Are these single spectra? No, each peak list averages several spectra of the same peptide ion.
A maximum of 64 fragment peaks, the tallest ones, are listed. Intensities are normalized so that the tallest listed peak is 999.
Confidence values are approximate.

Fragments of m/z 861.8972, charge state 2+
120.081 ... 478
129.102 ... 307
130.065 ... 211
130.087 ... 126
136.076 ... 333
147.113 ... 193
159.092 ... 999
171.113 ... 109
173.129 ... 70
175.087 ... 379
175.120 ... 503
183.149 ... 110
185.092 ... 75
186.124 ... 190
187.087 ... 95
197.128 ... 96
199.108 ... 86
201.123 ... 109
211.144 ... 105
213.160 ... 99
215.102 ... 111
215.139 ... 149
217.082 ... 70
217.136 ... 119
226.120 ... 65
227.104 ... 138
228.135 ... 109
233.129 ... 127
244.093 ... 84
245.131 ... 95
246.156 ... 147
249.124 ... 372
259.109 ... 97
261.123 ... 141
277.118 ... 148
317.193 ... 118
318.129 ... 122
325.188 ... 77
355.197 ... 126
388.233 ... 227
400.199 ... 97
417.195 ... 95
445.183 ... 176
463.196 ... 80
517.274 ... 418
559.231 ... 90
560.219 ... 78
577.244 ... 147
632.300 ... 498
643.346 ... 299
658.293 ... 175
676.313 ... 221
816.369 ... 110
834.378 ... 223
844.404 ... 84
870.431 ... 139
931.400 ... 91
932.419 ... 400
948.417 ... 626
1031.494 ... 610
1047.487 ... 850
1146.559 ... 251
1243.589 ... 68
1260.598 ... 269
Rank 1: EFWNVV(+15.99)NWDEAAAR - very strong, 99%
Formula: C78H107N21O24 | Calculated monoisotopic mass: 1721.7798 Da | Explained intensity: 53% | Cleavages seen: 11 of 13 | From protein: Superoxide dismutase [Mn] (sodA, P00448) | Residues whose order the peaks leave open: E1-F2, N7-W8
Peak assignments: 175.120 [y1+]; 246.156 [y2+]; 317.193 [y3+]; 388.233 [y4+]; 517.274 [y5+]; 632.300 [y6+]; 932.419 [y8+]; 1047.487 [y9+]; 1146.559 [y10+]; 1260.598 [y11+]; 277.118 [b2+]; 463.196 [b3+]; 577.244 [b4+]; 676.313 [b5+]; 1243.589 [y11-NH3+]; 259.109 [b2-H2O+]; 445.183 [b3-H2O+]; 559.231 [b4-H2O+]; 560.219 [b4-NH3+]; 658.293 [b5-H2O+]; 249.124 [a2+]; 215.139 [int VV(+15.99)]; 400.199 [int WNV]; 120.081 [Imm-F]; 159.092 [Imm-W]

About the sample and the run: The biological source of the sample is Escherichia coli. Fragment ions were generated by HCD.